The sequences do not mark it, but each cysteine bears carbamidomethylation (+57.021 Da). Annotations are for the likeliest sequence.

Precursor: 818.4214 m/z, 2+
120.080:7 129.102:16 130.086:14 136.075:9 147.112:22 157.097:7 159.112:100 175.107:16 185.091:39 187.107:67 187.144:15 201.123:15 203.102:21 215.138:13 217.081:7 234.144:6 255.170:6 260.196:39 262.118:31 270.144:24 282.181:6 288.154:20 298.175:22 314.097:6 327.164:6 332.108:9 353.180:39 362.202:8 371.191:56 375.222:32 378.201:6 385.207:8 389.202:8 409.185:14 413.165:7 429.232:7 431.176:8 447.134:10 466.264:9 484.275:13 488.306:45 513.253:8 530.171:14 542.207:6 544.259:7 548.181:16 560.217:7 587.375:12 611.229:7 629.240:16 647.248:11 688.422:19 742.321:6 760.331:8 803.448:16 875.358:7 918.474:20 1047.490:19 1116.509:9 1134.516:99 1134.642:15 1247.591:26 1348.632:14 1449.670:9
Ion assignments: 147.11 y1 +K, 260.20 y2 +L, 375.22 y3 +D, 488.31 y4 +L, 587.38 y5 +V, 688.42 y6 +T, 803.45 y7 +D, 918.47 y8 +D, 187.11 b2 +SV, 288.15 b3 +T, 389.20 b4 +T, 129.10 y1-H2O, 130.09 y1-NH3, 270.14 b3-H2O, 371.19 b4-H2O, 484.28 b5-H2O, 159.11 a2, 175.11 internal-TT-CO, 185.09 internal-TT-H2O, 187.14 internal-TL-CO, 201.12 internal-VT, 203.10 internal-TT, 215.14 internal-TL, 217.08 internal-SE, 314.10 internal-SED-H2O, 332.11 internal-SED, 429.23 internal-DTVL, 431.18 internal-DDTV, 447.13 internal-SEDD
Sequence: SVTTLSEDDTVLDLK
Reliability: confident
Also possible: none in contention
Calculated mass: 1634.8251 Da
Error: +1.9 ppm
Matched intensity: 58%
Cleavages seen: 11 of 14
Protein's organism: Homo sapiens
Neutral mass: 1634.828 Da

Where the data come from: The sample derives from Homo sapiens. Conditions of this sample: clinical group: histologically normal; time: adult; material: CD8+ T cells; extract: basic reversed-phase peptide fractionation; method: basic reversed-phase fractionation, LTQ Orbitrap Elite; fraction: 27. Fragmentation mode: HCD.